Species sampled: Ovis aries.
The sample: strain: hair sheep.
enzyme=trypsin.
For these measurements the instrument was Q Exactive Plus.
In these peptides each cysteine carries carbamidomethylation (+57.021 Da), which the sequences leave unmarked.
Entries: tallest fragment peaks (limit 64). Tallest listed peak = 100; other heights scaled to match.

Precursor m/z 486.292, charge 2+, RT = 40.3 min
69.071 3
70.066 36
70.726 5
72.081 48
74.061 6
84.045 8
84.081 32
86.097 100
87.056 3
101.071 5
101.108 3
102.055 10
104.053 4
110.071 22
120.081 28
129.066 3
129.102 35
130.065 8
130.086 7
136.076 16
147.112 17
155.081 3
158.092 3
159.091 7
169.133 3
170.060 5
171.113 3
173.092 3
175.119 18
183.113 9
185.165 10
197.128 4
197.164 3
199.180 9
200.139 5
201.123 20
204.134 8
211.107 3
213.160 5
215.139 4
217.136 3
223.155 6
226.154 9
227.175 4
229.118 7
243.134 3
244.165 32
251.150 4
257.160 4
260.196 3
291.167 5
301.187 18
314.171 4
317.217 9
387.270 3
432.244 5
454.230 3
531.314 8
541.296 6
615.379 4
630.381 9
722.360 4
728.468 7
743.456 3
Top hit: EVIVVDLGK
Confidence: firm
PTMs: none | Molecular formula: C44H78N10O14 | Calculated monoisotopic mass: 970.5699 Da | Matched intensity: 48% | Backbone bonds with an ion: 7 of 8 | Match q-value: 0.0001 | Protein match: Chromosome 2 open reading frame 74 (C2orf74, A0AC11APX0) | Precursor neutral mass: 970.569 Da | Stretches of unproven order: E1-V2
Marked peaks:
86.097: imm. L/I
72.081: imm. V
129.102: y1-H2O
84.081: imm. K-NH3
201.123: a2
147.112: y1
102.055: a1
630.381: y6
317.217: y3
531.314: y5
204.134: y2
84.045: imm. E-H2O
130.086: y1-NH3
229.118: b2
432.244: y4
314.171: internal VVD
101.108: imm. K
211.107: b2-H2O